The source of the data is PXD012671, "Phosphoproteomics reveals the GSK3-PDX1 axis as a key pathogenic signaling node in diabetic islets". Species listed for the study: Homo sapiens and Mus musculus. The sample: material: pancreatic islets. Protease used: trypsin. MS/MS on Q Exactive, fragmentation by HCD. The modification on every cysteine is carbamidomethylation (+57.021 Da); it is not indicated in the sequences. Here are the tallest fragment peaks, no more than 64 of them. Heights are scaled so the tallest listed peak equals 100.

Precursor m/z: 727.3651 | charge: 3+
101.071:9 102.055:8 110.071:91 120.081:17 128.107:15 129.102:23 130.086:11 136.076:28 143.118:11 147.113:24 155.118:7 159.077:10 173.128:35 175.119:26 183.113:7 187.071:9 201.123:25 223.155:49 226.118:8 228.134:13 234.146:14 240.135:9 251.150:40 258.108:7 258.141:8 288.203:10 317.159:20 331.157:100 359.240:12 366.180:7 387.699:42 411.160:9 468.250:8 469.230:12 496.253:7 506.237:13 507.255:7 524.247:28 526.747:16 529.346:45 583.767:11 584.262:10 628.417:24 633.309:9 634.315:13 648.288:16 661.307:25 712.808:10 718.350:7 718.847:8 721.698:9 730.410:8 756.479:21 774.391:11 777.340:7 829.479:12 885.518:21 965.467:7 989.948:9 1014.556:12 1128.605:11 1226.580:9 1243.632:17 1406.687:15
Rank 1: HIDSAHLYN(+0.98)NEEQVGLAIR (confidence 98%)
PTMs: deamidation on N9
Molecular formula: C94H146N28O32
Calculated mass: 2179.0658 Da
Error: +3.5 ppm
Measured neutral mass: 2179.073 Da
Identified fragments:
101.071 9 immonium Q
102.055 8 immonium E
110.071 91 immonium H
120.081 17 n/a
128.107 15 n/a
129.102 23 n/a
130.086 11 n/a
136.076 28 immonium Y
143.118 11 n/a
147.113 24 n/a
155.118 7 n/a
159.077 10 int(SA)
173.128 35 n/a
175.119 26 y_1
183.113 7 n/a
187.071 9 n/a
201.123 25 n/a
223.155 49 a_2
226.118 8 n/a
228.134 13 int(QV)
234.146 14 n/a
240.135 9 n/a
251.150 40 b_2
258.108 7 int(EQ)
258.141 8 n/a
288.203 10 y_2
317.159 20 n/a
331.157 100 b_6++
359.240 12 y_3
366.180 7 b_3
387.699 42 b_7++
411.160 9 int(DSAH)
468.250 8 n/a
469.230 12 b_8++
496.253 7 a_5
506.237 13 b_5-H2O
507.255 7 n/a
524.247 28 b_5
526.747 16 b_9++
529.346 45 y_5
583.767 11 b_10++
584.262 10 n/a
628.417 24 y_6
633.309 9 a_6
634.315 13 n/a
648.288 16 b_11++
661.307 25 b_6
712.808 10 b_12++
718.350 7 n/a
718.847 8 n/a
721.698 9 n/a
730.410 8 n/a
756.479 21 y_7
774.391 11 b_7
777.340 7 n/a
829.479 12 n/a
885.518 21 y_8
965.467 7 y_17++
989.948 9 n/a
1014.556 12 y_9
1128.605 11 y_10
1226.580 9 n/a
1243.632 17 y_11
1406.687 15 y_12